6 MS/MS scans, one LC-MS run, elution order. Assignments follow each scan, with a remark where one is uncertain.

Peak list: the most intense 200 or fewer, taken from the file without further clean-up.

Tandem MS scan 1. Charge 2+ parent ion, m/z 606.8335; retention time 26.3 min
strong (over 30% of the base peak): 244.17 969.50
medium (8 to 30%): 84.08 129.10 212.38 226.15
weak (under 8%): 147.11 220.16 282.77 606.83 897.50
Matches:
  VDRAAEDVLPK, probability 60%
  none of these, probability 40%
Observed mass: 1211.652 Da
Fragment ions:
* 147.11 = y1
* 244.17 = y2
* 969.50 = b9
* 129.10 = y1-H2O
* 226.15 = y2-H2O
* 606.83 = precursor++
* 84.08 = immonium K-NH3

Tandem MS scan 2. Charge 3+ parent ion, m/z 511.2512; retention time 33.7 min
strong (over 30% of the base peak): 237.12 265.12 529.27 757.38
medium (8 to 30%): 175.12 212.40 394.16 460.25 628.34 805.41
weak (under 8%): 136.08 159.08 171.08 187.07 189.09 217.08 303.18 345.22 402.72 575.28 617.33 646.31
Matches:
  SVVPC[Carbamidomethyl]TIEADEVGR, probability 90%
Precursor mass error: -2.0 ppm
Observed mass: 1530.732 Da
Order not shown by the fragments: S1-I7, E11-G13
Fragment ions:
* 175.12 = y1
* 460.25 = y4
* 575.28 = y5
* 646.31 = y6
* 757.38 = b7

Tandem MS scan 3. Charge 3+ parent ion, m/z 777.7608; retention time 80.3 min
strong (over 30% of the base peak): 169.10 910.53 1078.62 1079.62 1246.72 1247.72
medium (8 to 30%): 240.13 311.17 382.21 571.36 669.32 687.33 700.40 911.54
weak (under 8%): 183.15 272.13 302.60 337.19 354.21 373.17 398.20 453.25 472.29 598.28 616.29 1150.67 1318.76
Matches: unassigned
Observed mass: 2330.261 Da

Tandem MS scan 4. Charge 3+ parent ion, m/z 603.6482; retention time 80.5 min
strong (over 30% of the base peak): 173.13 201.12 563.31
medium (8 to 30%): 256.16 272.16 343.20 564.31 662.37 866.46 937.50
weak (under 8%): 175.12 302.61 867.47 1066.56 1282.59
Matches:
  SLAALATDEAGFVPGPHR, probability 99%
Precursor mass error: +0.6 ppm
Observed mass: 1807.923 Da
Order not shown by the fragments: S1-L2, L5-D8, G11-F12, P14-H17
Fragment ions:
* 175.12 = y1
* 563.31 = y5
* 662.37 = y6
* 866.46 = y8
* 937.50 = y9
* 1066.56 = y10
* 201.12 = b2
* 272.16 = b3
* 343.20 = b4
* 173.13 = a2
* 256.16 = internal-LAA
* 564.31 = y5 iso1
* 867.47 = y8 iso1

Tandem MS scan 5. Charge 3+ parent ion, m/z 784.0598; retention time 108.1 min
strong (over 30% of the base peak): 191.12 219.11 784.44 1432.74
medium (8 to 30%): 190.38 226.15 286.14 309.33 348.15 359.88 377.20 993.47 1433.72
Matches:
  FAEWGVEVPKTLDEMGALTEK, probability 90%
Precursor mass error: +0.6 ppm
Observed mass: 2349.158 Da
Order not shown by the fragments: F1-A2, W4-V8, P9-L12, D13-L18, T19-K21
Fragment ions:
* 377.20 = y3
* 993.47 = y9
* 1432.74 = y13
* 219.11 = b2
* 348.15 = b3
* 191.12 = a2
* 226.15 = internal-PK
* 286.14 = internal-GVE

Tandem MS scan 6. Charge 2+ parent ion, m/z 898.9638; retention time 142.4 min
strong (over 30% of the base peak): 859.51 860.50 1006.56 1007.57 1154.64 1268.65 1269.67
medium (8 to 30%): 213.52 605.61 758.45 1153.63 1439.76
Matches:
  SGVDGLDFFTSAIAAVAR, probability 90%
Precursor mass error: +1.4 ppm
Observed mass: 1795.913 Da
Order not shown by the fragments: S1-L6, F9-T10, S11-R18
Fragment ions:
* 758.45 = y8
* 1006.56 = y10
* 1153.63 = y11
* 1268.65 = y12
* 1007.57 = y10 iso1

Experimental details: The biological material was derived from Microbacterium sp. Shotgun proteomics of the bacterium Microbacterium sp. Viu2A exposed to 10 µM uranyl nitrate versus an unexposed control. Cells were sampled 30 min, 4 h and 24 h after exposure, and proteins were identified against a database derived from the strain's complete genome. Proteins separated briefly by SDS-PAGE, excised as polyacrylamide bands, trypsin-digested; peptides analysed by nanoLC-MS/MS on a Q Exactive HF with a 180-min gradient. The sample: strain: Viu2A. Protein digestion was performed with trypsin. Spectrometer: Q Exactive HF.